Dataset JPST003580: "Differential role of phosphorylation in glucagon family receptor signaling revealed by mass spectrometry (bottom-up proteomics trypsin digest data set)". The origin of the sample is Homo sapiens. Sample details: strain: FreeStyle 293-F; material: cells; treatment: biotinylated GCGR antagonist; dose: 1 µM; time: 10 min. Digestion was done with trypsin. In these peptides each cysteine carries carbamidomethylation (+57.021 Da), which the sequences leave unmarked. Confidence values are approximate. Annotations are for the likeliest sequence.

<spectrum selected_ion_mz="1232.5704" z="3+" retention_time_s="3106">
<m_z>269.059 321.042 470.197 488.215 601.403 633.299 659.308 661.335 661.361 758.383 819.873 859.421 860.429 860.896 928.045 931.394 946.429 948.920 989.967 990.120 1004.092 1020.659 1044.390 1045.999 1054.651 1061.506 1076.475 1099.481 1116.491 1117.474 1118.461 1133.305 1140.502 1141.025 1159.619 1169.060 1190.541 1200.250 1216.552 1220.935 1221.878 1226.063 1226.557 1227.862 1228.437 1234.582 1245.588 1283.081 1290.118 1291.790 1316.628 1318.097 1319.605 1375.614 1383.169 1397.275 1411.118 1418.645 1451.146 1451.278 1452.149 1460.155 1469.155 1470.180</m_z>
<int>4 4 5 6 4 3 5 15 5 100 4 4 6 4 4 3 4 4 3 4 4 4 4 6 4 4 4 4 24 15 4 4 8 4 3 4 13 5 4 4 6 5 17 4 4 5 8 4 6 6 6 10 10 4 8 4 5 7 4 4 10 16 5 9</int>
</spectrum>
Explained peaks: 661.335 y5, 758.383 y6 +P, 859.421 y7 +T, 1245.588 y11, 1316.628 y12 +A, 1290.118 y25^2, 931.394 b10, 1116.491 b12 +GQ, 1226.557 prec-NH3^3, 860.429 y7 iso1
Candidate: GQPGNAYDGAGQPSAAYLSMSQGAVANANSTPPPYER at M+1 0.60